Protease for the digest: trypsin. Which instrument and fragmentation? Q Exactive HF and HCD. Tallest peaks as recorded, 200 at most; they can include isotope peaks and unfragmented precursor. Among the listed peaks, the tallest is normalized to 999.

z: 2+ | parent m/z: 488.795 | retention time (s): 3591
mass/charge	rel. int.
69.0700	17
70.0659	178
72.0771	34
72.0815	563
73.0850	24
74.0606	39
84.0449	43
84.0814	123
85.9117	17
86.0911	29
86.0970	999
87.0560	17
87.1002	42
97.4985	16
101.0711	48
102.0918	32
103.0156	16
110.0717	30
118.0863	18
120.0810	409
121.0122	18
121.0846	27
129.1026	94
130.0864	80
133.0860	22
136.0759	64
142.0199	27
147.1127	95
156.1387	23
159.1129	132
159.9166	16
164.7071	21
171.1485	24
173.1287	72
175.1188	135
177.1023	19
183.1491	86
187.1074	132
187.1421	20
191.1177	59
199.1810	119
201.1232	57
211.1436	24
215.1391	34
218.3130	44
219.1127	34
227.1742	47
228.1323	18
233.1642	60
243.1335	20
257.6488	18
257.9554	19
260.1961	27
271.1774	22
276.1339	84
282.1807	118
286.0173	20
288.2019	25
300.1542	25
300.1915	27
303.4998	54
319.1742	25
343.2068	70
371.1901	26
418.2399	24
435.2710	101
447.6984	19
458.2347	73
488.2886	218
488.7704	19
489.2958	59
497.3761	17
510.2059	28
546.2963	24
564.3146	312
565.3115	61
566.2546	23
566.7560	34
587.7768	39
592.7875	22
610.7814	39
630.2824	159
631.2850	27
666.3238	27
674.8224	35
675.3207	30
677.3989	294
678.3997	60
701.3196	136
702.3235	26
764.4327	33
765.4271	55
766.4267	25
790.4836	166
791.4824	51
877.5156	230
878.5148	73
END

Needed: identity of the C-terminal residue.
It is arginine (R).

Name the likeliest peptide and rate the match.
#1 VSLIEFLR (very high)

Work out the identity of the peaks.
86.0970 Imm-L/I, 72.0815 Imm-V, 120.0810 Imm-F, 564.3146 y4+, 677.3989 y5+, 877.5156 y7+, 790.4836 y6+, 175.1188 y1+, 187.1074 b2+, 159.1129 a2+, 199.1810 internal LI-CO, 282.1807 b3-H2O+, 435.2710 y3+, 878.5148 y7+ 13C, 173.1287 internal SL-CO, 678.3997 y5+ 13C, 201.1232 internal SL, 791.4824 y6+ 13C, 227.1742 internal LI, 84.0449 Imm-E-H2O, 87.1002 Imm-L/I 13C, 215.1391 internal IE-CO, 300.1915 b3+, 121.0846 Imm-F 13C, 288.2019 y2+, 546.2963 y4-H2O+, 418.2399 y3-NH3+, 73.0850 Imm-V 13C, 271.1774 y2-NH3+, 243.1335 internal IE

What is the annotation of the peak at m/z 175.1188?
m/z 175.1188 is due to y1+, that is, the last residue (R), charge 1+.